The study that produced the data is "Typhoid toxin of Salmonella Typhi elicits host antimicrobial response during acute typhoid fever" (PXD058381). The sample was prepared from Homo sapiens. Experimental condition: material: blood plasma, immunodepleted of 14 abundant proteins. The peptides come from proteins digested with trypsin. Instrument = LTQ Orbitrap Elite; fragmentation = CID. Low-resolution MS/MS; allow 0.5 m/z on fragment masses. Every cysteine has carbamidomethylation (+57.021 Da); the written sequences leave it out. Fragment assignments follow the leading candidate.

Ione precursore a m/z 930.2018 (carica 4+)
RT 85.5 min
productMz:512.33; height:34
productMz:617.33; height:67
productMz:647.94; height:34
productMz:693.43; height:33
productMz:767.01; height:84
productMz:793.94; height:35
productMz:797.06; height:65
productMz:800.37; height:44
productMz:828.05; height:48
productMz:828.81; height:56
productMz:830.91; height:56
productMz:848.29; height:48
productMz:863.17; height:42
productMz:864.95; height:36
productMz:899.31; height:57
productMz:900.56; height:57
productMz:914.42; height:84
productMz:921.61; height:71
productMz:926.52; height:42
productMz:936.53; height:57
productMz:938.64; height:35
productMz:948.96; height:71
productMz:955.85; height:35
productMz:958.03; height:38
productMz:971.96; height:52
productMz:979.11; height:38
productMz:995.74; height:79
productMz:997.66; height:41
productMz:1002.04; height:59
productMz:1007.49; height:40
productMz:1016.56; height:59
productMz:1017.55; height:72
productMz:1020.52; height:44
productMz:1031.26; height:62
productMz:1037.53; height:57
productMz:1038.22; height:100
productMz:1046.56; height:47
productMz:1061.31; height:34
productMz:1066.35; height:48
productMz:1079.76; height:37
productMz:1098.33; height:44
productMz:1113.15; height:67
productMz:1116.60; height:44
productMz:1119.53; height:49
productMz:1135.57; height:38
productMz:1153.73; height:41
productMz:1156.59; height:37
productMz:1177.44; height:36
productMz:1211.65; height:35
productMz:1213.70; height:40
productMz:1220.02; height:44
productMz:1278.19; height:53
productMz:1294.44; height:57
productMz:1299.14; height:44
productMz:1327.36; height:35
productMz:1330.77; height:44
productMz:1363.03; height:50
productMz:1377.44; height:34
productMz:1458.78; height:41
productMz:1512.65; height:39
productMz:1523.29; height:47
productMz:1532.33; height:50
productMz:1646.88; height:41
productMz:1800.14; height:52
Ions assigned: -
Shortlist: no reliable match